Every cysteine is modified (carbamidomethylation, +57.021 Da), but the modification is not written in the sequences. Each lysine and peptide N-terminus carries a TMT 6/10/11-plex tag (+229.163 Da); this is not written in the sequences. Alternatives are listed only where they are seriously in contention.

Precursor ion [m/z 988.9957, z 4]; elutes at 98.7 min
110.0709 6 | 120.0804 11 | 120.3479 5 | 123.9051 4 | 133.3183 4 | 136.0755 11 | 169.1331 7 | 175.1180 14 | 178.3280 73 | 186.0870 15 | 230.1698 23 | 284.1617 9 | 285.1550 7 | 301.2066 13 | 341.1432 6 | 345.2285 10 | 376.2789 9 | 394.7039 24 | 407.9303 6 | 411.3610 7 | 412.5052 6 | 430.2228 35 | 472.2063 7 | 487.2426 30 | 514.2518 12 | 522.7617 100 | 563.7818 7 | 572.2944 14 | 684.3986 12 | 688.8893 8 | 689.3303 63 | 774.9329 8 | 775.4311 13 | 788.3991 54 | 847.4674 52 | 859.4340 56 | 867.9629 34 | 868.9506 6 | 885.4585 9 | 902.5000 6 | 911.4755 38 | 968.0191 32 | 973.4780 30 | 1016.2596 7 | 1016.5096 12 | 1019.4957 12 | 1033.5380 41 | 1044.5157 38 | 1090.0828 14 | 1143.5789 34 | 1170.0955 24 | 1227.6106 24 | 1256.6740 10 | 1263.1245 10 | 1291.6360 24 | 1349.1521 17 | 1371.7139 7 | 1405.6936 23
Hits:
#1 AEGSDVANAVLDGADCIMLSGETAKGDYPLEAVR (high)
Modifications: only the fixed ones | Chemical formula: C162[13C]8H276N42[15N]2O59S2 | Calculated monoisotopic mass: 3951.9600 Da | Error: -1.6 ppm | Intensity explained: 63% | Backbone bonds with an ion: 23 of 33 | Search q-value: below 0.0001 | Protein: Pyruvate kinase PKM (PKM, P14618) | Protein positions: 343-376 | Species: Homo sapiens | Measured neutral mass: 3951.954 Da | Order not shown by the fragments: E2-D5, G21-E22, T23-A24, K25-D27, P29-E31, A32-V33
Labelled peaks:
immonium Y	136.0755
y1	175.1180
internal-AN	186.0870
intact tag	230.1698
internal-VAN	285.1550
b1	301.2066
y3	345.2285
y6	684.3986
y10^2	688.8893
b5	689.3303
y12^2	774.9329
y12^2 isotope	775.4311
b6	788.3991
y7	847.4674
b7	859.4340
y14^2	867.9629
y15^2	911.4755
y16^2	968.0191
b8	973.4780
y17^2	1033.5380
b9	1044.5157
y18^2	1090.0828
b10	1143.5789
y19^2	1170.0955
y20^2	1227.6106
b11	1256.6740
y21^2	1263.1245
y22^2	1291.6360
y23^2	1349.1521
y24^2	1405.6936

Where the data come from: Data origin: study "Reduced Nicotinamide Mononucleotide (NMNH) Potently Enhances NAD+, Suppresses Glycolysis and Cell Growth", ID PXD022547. The origin of the sample is Homo sapiens. Recorded for this sample: material: cultured cells. Proteolytic enzyme: trypsin. Instrument and fragmentation method: Orbitrap Fusion Lumos, HCD.